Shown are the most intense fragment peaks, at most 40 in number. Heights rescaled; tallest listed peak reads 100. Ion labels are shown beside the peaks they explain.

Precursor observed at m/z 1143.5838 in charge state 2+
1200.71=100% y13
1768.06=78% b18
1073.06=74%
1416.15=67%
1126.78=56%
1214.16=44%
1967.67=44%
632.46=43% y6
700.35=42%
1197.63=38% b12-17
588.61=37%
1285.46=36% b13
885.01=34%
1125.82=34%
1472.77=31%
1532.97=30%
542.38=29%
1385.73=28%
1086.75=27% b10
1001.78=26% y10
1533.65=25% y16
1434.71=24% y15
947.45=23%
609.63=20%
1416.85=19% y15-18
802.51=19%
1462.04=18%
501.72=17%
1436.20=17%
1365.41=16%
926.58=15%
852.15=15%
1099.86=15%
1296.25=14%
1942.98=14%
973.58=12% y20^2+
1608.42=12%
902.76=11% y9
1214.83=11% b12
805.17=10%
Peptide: (+26)-SINPDEAVAYGAAVQAAILSGDK (good)
PTMs: an acetaldehyde adduct on the N-terminus | Calculated monoisotopic mass: 2285.1539 Da | Precursor error: -0.4 ppm | Matched intensity: 37% | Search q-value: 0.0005 | Protein match: Heat shock cognate 71 kDa protein (HSPA8, P11142) | Organism: Homo sapiens | Neutral mass: 2285.153 Da | Residues whose order the peaks leave open: S1-N3, P4-A7, A9-Y10, G11-A12, Q15-A17, L19-K23

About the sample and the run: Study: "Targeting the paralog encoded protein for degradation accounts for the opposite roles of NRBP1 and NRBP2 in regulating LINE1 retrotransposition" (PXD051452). The sample comes from Homo sapiens. Sample conditions: strain: MCF-7; material: cells; extract: immunoprecipitate, in-gel trypsin digest. The digesting enzyme was trypsin. Fragment masses are of low resolution, good to about 0.5 m/z.